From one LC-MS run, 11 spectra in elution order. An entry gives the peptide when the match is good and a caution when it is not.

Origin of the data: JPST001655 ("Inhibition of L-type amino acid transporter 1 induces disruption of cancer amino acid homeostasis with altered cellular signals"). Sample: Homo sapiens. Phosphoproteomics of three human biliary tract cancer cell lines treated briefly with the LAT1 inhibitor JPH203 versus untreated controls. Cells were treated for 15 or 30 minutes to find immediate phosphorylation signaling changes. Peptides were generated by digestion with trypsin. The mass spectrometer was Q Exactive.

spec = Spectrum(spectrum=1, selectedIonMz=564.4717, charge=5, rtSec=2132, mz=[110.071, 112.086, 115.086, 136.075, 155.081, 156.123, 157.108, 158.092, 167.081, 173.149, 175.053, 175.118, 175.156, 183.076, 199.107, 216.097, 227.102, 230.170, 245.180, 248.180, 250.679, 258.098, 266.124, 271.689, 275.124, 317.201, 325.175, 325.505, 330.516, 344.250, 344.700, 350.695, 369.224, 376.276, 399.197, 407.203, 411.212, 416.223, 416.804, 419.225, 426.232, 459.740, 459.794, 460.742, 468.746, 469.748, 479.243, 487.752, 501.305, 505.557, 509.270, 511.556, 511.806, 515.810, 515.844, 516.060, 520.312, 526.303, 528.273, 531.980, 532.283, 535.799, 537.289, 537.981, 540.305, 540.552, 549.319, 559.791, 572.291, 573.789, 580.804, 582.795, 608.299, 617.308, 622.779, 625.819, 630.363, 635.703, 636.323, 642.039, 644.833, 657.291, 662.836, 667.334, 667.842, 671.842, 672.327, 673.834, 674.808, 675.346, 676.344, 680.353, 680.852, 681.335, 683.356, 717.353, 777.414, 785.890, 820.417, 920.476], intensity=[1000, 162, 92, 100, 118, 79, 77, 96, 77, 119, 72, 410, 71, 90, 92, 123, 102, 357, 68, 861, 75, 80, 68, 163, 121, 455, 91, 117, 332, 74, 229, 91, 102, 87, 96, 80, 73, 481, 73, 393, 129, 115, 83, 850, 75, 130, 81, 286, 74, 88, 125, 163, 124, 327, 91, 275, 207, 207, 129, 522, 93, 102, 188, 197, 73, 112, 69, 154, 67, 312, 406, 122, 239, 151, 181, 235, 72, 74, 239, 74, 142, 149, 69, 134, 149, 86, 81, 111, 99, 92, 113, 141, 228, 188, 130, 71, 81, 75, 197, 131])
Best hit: (+229.16)-TSNRYS(+79.97)PESQAQSVHHQRPGSR [90%]; or (+229.16)-TSNRYSPES(+79.97)QAQSVHHQRPGSR [5%]
The fragments leave the site open.
PTMs: a TMT 6/10/11-plex tag on the N-terminus and phosphorylation on S6
Calculated mass: 2817.3259 Da
Mass error: -1.3 ppm
Backbone bonds with an ion: 12 of 21
Protein match: Nuclear receptor corepressor 1 (NCOR1, O75376)
Fragment assignments (top candidate):
175.118,y1
416.223,y4
350.695,y6++
419.225,y7++
487.752,y8++
325.505,y8+++
537.289,y9++
580.804,y10++
644.833,y11++
680.353,y12++
344.700,b4++
426.232,b5++
622.779,b8++
157.108,y1-H2O
158.092,y1-NH3
399.197,y4-NH3
683.356,y6-NH3
820.417,y7-NH3
479.243,y8-NH3++
572.291,y10-NH3++
636.323,y11-NH3++
671.842,y12-NH3++
920.476,b6-H3PO4
460.742,b6-H3PO4++
509.270,b7-H3PO4++
573.789,b8-H3PO4++
617.308,b9-H3PO4++
657.291,b9-H2O++
681.335,b10-H3PO4++
155.081,int PG
199.107,int PE-CO
216.097,int SQ
227.102,int PE
266.124,int HQ
275.124,int HH
110.071,H immonium
112.086,R-NH3 immonium
136.075,Y immonium
230.170,tag ion
680.852,y12++ isotope

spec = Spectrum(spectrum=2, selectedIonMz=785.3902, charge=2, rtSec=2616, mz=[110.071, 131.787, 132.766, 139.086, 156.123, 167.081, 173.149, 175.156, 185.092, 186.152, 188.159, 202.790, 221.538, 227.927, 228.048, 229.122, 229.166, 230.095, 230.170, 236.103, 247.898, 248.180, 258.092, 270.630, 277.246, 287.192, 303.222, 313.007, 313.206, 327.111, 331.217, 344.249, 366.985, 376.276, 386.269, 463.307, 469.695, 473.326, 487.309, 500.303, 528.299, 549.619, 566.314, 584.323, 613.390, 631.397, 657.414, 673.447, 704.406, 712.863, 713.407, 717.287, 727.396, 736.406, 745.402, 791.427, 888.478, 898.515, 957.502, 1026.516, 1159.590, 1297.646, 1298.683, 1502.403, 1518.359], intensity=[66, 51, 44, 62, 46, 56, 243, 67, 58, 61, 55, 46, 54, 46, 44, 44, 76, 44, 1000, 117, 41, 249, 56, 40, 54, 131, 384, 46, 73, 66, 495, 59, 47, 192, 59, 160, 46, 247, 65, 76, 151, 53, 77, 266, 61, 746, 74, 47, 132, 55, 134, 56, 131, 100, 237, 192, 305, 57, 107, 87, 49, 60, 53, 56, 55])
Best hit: (+229.16)-TPSS(+79.97)PC(+57.02)PASK(+229.16) [90%]; or (+229.16)-TPS(+79.97)SPC(+57.02)PASK(+229.16) [5%]
The fragments leave the site open.
PTMs: a TMT 6/10/11-plex tag on the N-terminus, phosphorylation on S4, carbamidomethylation on C6 and a TMT 6/10/11-plex tag on K10
Calculated mass: 1568.7675 Da
Mass error: -1.1 ppm
Backbone bonds with an ion: 6 of 9
Protein match: Inner centromere protein (INCENP, Q9NQS7)
Fragment assignments (top candidate):
376.276,y1
463.307,y2
631.397,y4
791.427,y5
888.478,y6
331.217,b1
613.390,y4-H2O
957.502,y7-H3PO4
584.323,b4-H3PO4
303.222,a1
487.309,a3
736.406,p-H3PO4++
230.170,tag ion

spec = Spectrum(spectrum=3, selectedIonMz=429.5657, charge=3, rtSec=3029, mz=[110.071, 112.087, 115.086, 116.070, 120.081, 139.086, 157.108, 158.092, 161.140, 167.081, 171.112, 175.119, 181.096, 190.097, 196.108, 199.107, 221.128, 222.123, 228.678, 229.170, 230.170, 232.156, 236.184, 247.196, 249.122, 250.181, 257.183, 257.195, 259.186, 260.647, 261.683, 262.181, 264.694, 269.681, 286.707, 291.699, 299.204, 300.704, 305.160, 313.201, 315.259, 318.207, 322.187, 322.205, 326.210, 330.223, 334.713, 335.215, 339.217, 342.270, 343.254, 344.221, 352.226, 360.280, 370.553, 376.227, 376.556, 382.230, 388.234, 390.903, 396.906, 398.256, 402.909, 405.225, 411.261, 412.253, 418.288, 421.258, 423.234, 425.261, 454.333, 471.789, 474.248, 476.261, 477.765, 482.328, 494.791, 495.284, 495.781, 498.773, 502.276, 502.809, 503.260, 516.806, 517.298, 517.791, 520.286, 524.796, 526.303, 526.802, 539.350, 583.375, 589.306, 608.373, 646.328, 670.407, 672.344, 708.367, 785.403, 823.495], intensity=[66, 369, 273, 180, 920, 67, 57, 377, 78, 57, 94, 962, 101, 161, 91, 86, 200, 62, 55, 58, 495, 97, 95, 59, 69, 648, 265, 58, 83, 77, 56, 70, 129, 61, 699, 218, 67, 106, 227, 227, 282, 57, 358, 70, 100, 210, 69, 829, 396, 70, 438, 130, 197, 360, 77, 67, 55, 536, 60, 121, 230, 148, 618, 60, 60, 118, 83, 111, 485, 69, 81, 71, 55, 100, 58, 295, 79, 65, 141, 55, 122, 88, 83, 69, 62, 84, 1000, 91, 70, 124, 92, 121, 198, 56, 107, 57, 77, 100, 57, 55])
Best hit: (+229.16)-IRTS(+79.97)PTFR [95%]
PTMs: a TMT 6/10/11-plex tag on the N-terminus and phosphorylation on S4
Calculated mass: 1285.6747 Da
Mass error: +0.5 ppm
Backbone bonds with an ion: 7 of 7
Protein match: Large ribosomal subunit protein uL23 (RPL23A, P62750)
Fragment assignments:
175.119,y1
322.187,y2
423.234,y3
520.286,y4
260.647,y4++
343.254,b1
250.181,b2++
300.704,b3++
157.108,y1-H2O
158.092,y1-NH3
305.160,y2-NH3
405.225,y3-H2O
502.276,y4-H2O
503.260,y4-NH3
589.306,y5-H3PO4
482.328,b2-NH3
583.375,b3-NH3
291.699,b3-H2O++
335.215,b4-H3PO4++
474.248,b6-H2O++
315.259,a1
396.906,p-H3PO4+++
171.112,int PT-CO
181.096,int PT-H2O
199.107,int PT
221.128,int TF-CO
249.122,int TF
112.087,R-NH3 immonium
120.081,F immonium
230.170,tag ion

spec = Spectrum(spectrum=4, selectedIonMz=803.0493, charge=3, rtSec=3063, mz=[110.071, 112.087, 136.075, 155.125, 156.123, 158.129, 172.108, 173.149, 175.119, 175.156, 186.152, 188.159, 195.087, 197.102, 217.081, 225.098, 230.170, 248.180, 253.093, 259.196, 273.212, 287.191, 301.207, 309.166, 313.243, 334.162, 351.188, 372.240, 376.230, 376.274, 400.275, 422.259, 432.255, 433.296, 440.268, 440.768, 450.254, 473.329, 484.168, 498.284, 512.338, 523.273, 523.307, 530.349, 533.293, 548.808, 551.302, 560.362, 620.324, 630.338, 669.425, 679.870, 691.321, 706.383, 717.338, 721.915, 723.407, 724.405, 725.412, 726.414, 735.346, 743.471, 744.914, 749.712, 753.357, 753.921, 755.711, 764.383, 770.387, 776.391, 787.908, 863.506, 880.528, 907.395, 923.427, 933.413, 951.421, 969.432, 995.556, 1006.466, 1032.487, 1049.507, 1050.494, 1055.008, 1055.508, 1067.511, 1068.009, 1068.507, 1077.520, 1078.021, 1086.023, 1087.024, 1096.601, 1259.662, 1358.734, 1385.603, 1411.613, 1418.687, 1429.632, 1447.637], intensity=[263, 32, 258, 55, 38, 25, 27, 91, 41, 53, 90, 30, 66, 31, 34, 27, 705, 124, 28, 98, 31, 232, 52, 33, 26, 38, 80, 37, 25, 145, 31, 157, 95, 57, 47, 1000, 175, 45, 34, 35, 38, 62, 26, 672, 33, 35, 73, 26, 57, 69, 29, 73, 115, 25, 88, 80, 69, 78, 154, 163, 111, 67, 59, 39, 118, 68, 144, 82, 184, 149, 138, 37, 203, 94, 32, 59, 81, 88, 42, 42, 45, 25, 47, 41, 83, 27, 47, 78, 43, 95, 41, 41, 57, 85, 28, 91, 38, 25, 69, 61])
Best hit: (+229.16)-GYTS(+79.97)DSEVYTDHGRPGK(+229.16) [80%]; or (+229.16)-GYTSDS(+79.97)EVYTDHGRPGK(+229.16) [15%]
The fragments leave the site open.
Protein match: Golgi-specific brefeldin A-resistance guanine nucleotide exchange factor 1 (GBF1, Q92538)
Fragment assignments (top candidate):
376.274,y1
433.296,y2
530.349,y3
743.471,y5
372.240,y5++
880.528,y6
440.768,y6++
995.556,y7
498.284,y7++
1096.601,y8
548.808,y8++
1259.662,y9
630.338,y9++
1358.734,y10
679.870,y10++
787.908,y12++
287.191,b1
450.254,b2
551.302,b3
512.338,y3-H2O
669.425,y4-NH3
863.506,y6-NH3
432.255,y6-NH3++
533.293,b3-H2O
620.324,b4-H3PO4
735.346,b5-H3PO4
951.421,b7-H3PO4
1050.494,b8-H3PO4
1429.632,b11-H3PO4
259.196,a1
422.259,a2
523.307,a3
770.387,p-H3PO4+++
195.087,int HG
217.081,int SE
225.098,int DH-CO
253.093,int DH
351.188,int HGR
110.071,H immonium
112.087,R-NH3 immonium
136.075,Y immonium
230.170,tag ion

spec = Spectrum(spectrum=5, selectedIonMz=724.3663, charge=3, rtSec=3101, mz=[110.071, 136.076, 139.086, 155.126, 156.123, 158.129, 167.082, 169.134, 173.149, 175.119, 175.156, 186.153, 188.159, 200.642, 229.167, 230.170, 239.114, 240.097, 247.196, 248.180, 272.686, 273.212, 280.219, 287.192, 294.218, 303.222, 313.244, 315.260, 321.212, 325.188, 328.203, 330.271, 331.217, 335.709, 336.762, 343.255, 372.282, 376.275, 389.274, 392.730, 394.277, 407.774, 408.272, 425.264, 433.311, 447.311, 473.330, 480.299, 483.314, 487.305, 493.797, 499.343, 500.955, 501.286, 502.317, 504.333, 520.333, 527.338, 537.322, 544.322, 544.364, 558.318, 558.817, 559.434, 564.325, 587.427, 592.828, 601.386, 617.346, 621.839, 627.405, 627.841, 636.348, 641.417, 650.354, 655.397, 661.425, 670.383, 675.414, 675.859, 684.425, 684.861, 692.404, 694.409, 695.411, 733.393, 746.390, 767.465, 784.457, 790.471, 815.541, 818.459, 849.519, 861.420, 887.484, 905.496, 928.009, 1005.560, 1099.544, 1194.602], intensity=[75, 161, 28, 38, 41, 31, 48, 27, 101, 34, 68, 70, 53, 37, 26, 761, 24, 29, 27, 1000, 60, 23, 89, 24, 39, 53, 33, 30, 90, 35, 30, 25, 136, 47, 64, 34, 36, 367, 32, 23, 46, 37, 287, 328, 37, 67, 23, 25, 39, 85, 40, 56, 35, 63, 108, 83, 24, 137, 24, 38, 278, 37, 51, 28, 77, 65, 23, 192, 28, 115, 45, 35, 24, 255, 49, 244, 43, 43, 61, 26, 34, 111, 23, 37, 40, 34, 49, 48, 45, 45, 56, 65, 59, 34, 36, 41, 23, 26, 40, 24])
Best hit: (+229.16)-TPVQYSQQQNS(+79.97)PQK(+229.16) [99%]
PTMs: a TMT 6/10/11-plex tag on the N-terminus, phosphorylation on S11 and a TMT 6/10/11-plex tag on K14
Calculated mass: 2170.0825 Da
Mass error: -2.5 ppm
Backbone bonds with an ion: 8 of 13
Protein match: Proliferation marker protein Ki-67 (MKI67, P46013)
Fragment assignments:
376.275,y1
504.333,y2
601.386,y3
331.217,b1
527.338,b3
655.397,b4
818.459,b5
905.496,b6
487.305,y2-NH3
335.709,y4-H3PO4++
784.457,y5-H3PO4
392.730,y5-H3PO4++
887.484,b6-H2O
303.222,a1
499.343,a3
627.405,a4
325.188,int PVQ
136.076,Y immonium
230.170,tag ion

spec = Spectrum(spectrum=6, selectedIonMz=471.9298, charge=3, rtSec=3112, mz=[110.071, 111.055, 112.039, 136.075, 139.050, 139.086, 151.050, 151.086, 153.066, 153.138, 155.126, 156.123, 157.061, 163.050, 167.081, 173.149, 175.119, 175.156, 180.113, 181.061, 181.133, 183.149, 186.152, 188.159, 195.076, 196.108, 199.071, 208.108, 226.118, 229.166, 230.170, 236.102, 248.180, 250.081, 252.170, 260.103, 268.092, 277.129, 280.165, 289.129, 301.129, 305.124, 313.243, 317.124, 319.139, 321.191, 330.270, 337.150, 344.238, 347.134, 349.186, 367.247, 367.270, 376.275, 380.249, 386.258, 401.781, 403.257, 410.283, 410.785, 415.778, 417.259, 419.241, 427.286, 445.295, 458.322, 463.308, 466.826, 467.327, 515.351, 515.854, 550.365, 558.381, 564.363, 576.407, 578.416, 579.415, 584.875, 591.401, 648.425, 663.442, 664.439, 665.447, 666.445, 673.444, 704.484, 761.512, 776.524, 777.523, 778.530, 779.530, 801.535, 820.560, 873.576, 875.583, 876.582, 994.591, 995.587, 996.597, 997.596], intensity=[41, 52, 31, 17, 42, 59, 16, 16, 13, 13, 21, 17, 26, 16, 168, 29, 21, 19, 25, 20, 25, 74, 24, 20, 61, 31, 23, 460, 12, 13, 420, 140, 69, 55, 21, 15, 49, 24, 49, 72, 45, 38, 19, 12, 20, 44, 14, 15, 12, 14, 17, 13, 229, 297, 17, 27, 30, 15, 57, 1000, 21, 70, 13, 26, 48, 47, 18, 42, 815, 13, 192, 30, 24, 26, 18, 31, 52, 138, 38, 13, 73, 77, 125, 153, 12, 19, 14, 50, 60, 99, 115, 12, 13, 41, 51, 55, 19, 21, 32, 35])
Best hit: (+42.01)-SSS(+79.97)PLSK(+229.16)K(+229.16) [90%]; or (+42.01)-S(+79.97)SSPLSK(+229.16)K(+229.16) [5%]
The fragments leave the site open.
PTMs: acetylation on the N-terminus, phosphorylation on S3, a TMT 6/10/11-plex tag on K7 and a TMT 6/10/11-plex tag on K8
Calculated mass: 1412.7682 Da
Mass error: -0.4 ppm
Backbone bonds with an ion: 5 of 7
Protein match: Ubiquitin-like modifier-activating enzyme 1 (UBA1, P22314)
Fragment assignments (top candidate):
376.275,y1
367.270,y2++
820.560,y3
410.785,y3++
467.327,y4++
515.854,y5++
344.238,y5+++
401.781,y3-H2O++
458.322,y4-H2O++
550.365,y6-H3PO4++
199.071,b2-H2O
558.381,int LSK(+229.16)
230.170,tag ion

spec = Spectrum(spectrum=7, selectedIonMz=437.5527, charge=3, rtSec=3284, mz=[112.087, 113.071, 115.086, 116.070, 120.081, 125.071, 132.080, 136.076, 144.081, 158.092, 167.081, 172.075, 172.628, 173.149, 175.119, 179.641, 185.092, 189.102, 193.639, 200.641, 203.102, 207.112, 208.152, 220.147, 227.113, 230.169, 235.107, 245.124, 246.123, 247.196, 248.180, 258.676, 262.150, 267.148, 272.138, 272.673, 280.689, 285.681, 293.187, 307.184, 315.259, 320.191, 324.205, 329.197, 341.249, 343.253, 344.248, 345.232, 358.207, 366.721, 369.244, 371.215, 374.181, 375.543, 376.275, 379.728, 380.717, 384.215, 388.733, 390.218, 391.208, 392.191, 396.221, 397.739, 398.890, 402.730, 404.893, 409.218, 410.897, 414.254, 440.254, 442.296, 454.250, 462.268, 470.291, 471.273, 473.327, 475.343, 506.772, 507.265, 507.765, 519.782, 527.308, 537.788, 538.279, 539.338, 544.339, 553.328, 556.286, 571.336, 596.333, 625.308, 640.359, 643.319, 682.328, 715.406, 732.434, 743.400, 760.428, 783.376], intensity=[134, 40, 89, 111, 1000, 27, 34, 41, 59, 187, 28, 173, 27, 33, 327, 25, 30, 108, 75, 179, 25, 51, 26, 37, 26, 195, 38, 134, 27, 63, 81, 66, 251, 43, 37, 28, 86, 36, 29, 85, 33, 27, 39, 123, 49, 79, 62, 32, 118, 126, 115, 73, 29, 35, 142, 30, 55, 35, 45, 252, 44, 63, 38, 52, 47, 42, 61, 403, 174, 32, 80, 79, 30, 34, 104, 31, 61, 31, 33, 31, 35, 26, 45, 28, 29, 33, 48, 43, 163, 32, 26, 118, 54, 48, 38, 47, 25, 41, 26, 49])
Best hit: (+229.16)-RTT(+79.97)SFFSR [60%]; or (+229.16)-RTTS(+79.97)FFSR [25%]; or (+229.16)-RT(+79.97)TSFFSR [10%]
The fragments leave the site open.
Protein match: FERM domain-containing protein 8 (FRMD8, Q9BZ67)
Fragment assignments (top candidate):
175.119,y1
262.150,y2
409.218,y3
556.286,y4
643.319,y5
193.639,b1++
158.092,y1-NH3
245.124,y2-NH3
391.208,y3-H2O
392.191,y3-NH3
538.279,y4-H2O
625.308,y5-H2O
470.291,b2-NH3
285.681,b3-H3PO4++
329.197,b4-H3PO4++
402.730,b5-H3PO4++
519.782,b7-H3PO4++
404.893,p-H3PO4+++
207.112,int SF-CO
235.107,int SF
112.087,R-NH3 immonium
120.081,F immonium
230.169,tag ion

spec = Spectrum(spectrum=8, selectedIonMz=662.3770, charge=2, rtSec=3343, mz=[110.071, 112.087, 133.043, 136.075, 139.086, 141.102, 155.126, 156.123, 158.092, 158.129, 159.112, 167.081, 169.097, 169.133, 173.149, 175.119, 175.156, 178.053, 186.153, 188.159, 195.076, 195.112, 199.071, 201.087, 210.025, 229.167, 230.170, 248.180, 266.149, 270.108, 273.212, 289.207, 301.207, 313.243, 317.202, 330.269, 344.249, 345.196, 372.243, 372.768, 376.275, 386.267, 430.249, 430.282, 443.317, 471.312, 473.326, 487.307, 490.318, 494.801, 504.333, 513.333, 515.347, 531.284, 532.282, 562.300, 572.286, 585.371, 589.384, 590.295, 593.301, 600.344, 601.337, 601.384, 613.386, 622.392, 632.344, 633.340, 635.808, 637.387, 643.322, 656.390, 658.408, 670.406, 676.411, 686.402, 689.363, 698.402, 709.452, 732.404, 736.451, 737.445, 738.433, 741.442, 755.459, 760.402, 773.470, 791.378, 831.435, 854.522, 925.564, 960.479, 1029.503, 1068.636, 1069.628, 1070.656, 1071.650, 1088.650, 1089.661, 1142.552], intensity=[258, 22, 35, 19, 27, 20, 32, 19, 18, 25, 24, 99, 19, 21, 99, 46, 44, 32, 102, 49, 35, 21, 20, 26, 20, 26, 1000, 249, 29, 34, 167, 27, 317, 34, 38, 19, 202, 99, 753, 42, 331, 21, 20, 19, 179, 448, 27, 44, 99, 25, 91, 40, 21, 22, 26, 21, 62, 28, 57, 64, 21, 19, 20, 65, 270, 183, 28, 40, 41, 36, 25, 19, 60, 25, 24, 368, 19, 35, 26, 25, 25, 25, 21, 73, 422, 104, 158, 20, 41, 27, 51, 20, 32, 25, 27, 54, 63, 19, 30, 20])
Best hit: (+229.16)-AAVPS(+79.97)VNK(+229.16) [99%]
PTMs: a TMT 6/10/11-plex tag on the N-terminus, phosphorylation on S5 and a TMT 6/10/11-plex tag on K8
Calculated mass: 1322.7365 Da
Mass error: +2.2 ppm
Backbone bonds with an ion: 6 of 7
Protein match: Protein MANBAL (MANBAL, Q9NQG1)
Fragment assignments:
376.275,y1
490.318,y2
589.384,y3
301.207,b1
372.243,b2
471.312,b3
658.408,y4-H3PO4
755.459,y5-H3PO4
854.522,y6-H3PO4
925.564,y7-H3PO4
637.387,b5-H3PO4
736.451,b6-H3PO4
273.212,a1
344.249,a2
443.317,a3
613.386,p-H3PO4++
230.170,tag ion

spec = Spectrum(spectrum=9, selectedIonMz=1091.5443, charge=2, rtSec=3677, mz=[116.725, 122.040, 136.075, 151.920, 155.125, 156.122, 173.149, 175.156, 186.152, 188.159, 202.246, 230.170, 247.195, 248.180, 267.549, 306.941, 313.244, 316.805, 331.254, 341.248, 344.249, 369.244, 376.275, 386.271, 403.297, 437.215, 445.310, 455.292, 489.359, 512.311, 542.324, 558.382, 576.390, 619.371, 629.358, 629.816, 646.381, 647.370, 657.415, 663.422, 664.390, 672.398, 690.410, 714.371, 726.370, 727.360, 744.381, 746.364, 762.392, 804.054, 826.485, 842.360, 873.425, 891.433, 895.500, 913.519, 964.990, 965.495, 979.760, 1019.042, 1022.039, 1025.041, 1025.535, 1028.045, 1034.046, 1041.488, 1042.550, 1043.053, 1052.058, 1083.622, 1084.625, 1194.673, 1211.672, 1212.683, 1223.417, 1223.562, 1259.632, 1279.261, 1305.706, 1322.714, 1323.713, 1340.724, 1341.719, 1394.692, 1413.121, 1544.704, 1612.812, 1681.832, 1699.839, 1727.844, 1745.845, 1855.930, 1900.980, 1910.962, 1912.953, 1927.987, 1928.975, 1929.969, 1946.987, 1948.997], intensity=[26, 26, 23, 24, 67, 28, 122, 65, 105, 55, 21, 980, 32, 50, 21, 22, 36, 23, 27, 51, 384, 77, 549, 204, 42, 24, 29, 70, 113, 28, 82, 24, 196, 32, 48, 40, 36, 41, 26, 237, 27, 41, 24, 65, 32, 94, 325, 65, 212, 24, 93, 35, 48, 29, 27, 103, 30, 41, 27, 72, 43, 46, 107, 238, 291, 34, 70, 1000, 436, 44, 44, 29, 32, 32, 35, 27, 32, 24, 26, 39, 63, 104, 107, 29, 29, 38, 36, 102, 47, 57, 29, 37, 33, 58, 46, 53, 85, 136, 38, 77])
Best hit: (+229.16)-RS(+79.97)SSDEQGLSYSSLK(+229.16) [50%]; or (+229.16)-RSSS(+79.97)DEQGLSYSSLK(+229.16) [25%]; or (+229.16)-RSS(+79.97)SDEQGLSYSSLK(+229.16) [20%]
The fragments leave the site open.
Protein match: Interleukin-1 receptor accessory protein (IL1RAP, Q9NPH3)
Fragment assignments (top candidate):
376.275,y1
489.359,y2
576.390,y3
663.422,y4
826.485,y5
913.519,y6
1083.622,y8
1211.672,y9
1340.724,y10
386.271,b1
842.360,b5
558.382,y3-H2O
895.500,y6-H2O
1322.714,y10-H2O
455.292,b2-H3PO4
629.358,b4-H3PO4
744.381,b5-H3PO4
873.425,b6-H3PO4
629.816,b10-H3PO4++
1042.550,p-H3PO4++
136.075,Y immonium
230.170,tag ion
1084.625,y8 isotope
1212.683,y9 isotope
1341.719,y10 isotope

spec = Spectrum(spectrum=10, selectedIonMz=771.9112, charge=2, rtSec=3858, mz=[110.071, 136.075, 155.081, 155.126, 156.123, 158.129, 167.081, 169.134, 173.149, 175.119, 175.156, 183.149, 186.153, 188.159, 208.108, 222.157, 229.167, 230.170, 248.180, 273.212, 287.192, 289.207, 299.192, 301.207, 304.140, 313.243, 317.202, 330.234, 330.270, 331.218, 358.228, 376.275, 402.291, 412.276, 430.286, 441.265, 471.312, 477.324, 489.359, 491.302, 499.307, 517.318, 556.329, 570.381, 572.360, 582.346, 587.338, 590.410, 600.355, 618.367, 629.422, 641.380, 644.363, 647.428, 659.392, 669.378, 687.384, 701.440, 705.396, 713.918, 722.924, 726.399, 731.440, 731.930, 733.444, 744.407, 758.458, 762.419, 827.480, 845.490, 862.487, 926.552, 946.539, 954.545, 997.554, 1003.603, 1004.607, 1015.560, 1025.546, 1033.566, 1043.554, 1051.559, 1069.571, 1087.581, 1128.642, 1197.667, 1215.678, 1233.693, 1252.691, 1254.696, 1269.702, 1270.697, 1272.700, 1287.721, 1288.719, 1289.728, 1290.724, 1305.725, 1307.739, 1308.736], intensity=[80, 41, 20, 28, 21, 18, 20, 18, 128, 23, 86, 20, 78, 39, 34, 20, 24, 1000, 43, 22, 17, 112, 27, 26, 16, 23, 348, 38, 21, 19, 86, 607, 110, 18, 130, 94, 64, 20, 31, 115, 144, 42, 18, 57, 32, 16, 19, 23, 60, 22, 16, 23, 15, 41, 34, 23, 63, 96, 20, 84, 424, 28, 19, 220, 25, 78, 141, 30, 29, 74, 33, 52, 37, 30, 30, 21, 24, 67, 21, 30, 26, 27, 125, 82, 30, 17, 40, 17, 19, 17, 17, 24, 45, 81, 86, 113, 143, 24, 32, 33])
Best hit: (+229.16)-SIS(+79.97)TSGPLDK(+229.16) [55%]; or (+229.16)-SISTS(+79.97)GPLDK(+229.16) [30%]; or (+229.16)-SIST(+79.97)SGPLDK(+229.16) [15%]
The fragments leave the site open.
Protein match: C-myc promoter-binding protein (DENND4A, Q7Z401)
Fragment assignments (top candidate):
376.275,y1
491.302,y2
701.440,y4
758.458,y5
845.490,y6
946.539,y7
317.202,b1
430.286,b2
827.480,y6-H2O
1015.560,y8-H3PO4
1128.642,y9-H3PO4
412.276,b2-H2O
499.307,b3-H3PO4
600.355,b4-H3PO4
687.384,b5-H3PO4
744.407,b6-H3PO4
954.545,b8-H3PO4
1069.571,b9-H3PO4
289.207,a1
402.291,a2
722.924,p-H3PO4++
155.081,int GP
230.170,tag ion

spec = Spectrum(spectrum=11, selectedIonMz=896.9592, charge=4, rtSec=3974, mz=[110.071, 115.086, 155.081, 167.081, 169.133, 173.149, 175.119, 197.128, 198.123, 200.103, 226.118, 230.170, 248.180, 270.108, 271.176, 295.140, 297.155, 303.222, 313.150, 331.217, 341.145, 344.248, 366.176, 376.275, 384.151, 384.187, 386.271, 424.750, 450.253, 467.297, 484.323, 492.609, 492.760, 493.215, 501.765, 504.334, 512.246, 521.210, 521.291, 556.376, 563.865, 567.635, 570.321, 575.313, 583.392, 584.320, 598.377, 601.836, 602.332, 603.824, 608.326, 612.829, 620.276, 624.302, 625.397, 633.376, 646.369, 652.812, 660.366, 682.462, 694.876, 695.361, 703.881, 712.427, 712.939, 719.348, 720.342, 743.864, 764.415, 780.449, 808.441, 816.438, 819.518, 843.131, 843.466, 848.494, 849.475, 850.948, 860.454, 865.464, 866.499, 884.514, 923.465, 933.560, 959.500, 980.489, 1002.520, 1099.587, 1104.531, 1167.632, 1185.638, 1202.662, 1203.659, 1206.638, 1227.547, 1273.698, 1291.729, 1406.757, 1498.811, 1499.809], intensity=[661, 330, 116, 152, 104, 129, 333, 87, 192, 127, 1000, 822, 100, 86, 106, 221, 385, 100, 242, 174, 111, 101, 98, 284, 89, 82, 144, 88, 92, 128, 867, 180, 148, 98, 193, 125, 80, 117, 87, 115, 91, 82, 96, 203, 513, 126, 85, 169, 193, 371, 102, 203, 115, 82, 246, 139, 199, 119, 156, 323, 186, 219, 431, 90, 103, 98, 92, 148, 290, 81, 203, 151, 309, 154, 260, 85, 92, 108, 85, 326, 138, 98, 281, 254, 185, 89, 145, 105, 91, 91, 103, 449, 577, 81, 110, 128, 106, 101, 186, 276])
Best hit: (+229.16)-RVASGPS(+79.97)PGEGISPQSAQAPQAPGDNHVVPVLR [70%]; or (+229.16)-RVAS(+79.97)GPSPGEGISPQSAQAPQAPGDNHVVPVLR [20%]; or (+229.16)-RVASGPSPGEGIS(+79.97)PQSAQAPQAPGDNHVVPVLR [10%]
The fragments leave the site open.
Protein match: Major vault protein (MVP, Q14764)
Fragment assignments (top candidate):
175.119,y1
484.323,y4
583.392,y5
682.462,y6
819.518,y7
933.560,y8
1202.662,y11
601.836,y11++
1273.698,y12
1498.811,y14
386.271,b1
556.376,b3
624.302,b10++
652.812,b11++
271.176,y2-NH3
467.297,y4-NH3
1185.638,y11-NH3
625.397,b4-H2O
780.449,b6-NH3
866.499,b7-H3PO4
575.313,b10-H3PO4++
1206.638,b11-H3PO4
603.824,b11-H3PO4++
660.366,b12-H3PO4++
1406.757,b13-H3PO4
703.881,b13-H3PO4++
743.864,b13-H2O++
816.438,b15-H3PO4++
959.500,b18-H3PO4++
226.118,int APG
270.108,int PGD
295.140,int SPQ-H2O
297.155,int QAP
313.150,int SPQ
341.145,int PGEG
384.151,int PGDN
384.187,int PQSA
512.246,int PQSAQ
521.210,int PGDNH
620.276,int PGDNHV
110.071,H immonium
230.170,tag ion
602.332,y11++ isotope
1203.659,y11 isotope
1499.809,y14 isotope